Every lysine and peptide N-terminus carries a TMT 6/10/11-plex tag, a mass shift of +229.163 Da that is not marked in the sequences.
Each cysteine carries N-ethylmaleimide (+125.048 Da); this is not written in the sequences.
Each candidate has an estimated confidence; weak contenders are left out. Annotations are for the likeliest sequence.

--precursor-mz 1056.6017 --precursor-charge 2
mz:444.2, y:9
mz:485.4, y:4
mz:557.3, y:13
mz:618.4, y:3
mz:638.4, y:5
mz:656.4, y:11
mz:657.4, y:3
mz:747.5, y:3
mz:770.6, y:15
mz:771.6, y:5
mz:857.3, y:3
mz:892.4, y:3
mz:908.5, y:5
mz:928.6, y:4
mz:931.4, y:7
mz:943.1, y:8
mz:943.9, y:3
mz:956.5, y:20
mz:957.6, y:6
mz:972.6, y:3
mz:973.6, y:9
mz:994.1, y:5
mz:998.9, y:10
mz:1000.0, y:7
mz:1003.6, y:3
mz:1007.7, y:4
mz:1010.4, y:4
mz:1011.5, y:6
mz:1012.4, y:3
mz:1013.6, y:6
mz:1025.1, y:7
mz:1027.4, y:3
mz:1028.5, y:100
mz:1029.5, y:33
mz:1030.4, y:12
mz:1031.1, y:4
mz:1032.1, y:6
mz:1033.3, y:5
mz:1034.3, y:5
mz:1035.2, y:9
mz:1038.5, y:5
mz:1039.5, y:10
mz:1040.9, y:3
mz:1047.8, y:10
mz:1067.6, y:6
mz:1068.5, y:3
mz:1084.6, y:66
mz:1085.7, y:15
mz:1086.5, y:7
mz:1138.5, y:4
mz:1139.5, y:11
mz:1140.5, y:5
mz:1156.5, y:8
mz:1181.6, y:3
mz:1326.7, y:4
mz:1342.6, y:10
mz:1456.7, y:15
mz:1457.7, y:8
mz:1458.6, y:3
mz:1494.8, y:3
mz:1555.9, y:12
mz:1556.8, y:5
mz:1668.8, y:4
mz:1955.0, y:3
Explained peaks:
- y8, 1028.5
- b7, 1084.6
- y8 iso1, 1029.5
- b6, 956.5
- b7 iso1, 1085.7
- b5, 770.6
- y11, 1456.7
- b3, 557.3
- y12, 1555.9
- y9-17, 1139.5
- b4, 656.4
- y10, 1342.6
- precursor-18^2, 1047.8
- b2, 444.2
- y11 iso1, 1457.7
- y9, 1156.5
- y7, 931.4
- b6 iso1, 957.6
- y8-17, 1011.5
- b7-17, 1067.6
- b4-18, 638.4
- y12 iso1, 1556.8
- y9-17 iso1, 1140.5
- b5 iso1, 771.6
- a6, 928.6
- y13, 1668.8
- y9-18, 1138.5
- y8-18, 1010.4
- b11, 1494.8
- y5, 747.5
- y4, 618.4
- y8-17 iso1, 1012.4
- b4 iso1, 657.4
- b8, 1181.6
- b7-17 iso1, 1068.5
Peptide call: TIIVNWQPPSEANGK (99%)
Chemical formula: C90[13C]8H156N22[15N]2O27
Precursor mass error: +5.1 ppm
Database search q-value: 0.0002
From protein: Neogenin (Neo1, P97798)
Position in protein: 1003-1017
Protein's organism: Mus musculus
Observed mass: 2111.189 Da
Order not shown by the fragments: T1-I2, P9-S10, A12-K15

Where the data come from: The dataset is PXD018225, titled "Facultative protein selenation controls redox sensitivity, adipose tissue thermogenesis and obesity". Derived from Mus musculus. The sample was digested using trypsin. Measured on LTQ Orbitrap Velos (CID). The fragment scans are low resolution (about ±0.5 m/z).